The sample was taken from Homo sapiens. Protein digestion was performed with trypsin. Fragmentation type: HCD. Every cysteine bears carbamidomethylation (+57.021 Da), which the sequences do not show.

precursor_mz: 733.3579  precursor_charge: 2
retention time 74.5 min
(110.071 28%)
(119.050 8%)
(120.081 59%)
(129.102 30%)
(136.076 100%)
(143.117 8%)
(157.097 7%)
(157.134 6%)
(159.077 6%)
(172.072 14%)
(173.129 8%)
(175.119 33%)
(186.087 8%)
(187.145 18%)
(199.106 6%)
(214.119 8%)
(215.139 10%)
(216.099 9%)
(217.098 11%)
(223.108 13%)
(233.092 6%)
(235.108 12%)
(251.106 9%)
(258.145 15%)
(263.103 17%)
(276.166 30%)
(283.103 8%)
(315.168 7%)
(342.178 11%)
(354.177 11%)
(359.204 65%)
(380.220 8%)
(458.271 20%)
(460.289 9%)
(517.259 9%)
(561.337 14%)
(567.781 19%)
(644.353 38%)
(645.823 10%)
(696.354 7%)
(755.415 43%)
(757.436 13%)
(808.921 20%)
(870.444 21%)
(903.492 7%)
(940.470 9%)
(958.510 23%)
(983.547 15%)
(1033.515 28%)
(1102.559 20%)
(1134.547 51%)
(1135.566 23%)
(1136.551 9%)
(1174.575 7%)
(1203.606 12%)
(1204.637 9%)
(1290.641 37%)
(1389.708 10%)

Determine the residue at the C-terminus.
Arginine, symbol R.

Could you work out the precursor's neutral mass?
First m/z − 1.00728, then × 2: 1464.701 Da.

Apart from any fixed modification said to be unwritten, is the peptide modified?
No, none.

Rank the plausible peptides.
- FDTGSSNLWVPSR (confidence 99%)

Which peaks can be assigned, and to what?
120.081,immonium F
175.119,y1
235.108,a2
263.103,b2
315.168,internal SNL
342.178,y3-NH3
359.204,y3
458.271,y4
644.353,y5
757.436,y6
958.510,y8
1102.559,y10
1203.606,y11

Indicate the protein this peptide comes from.
Napsin-A (NAPSA, O96009), residues 95 to 107.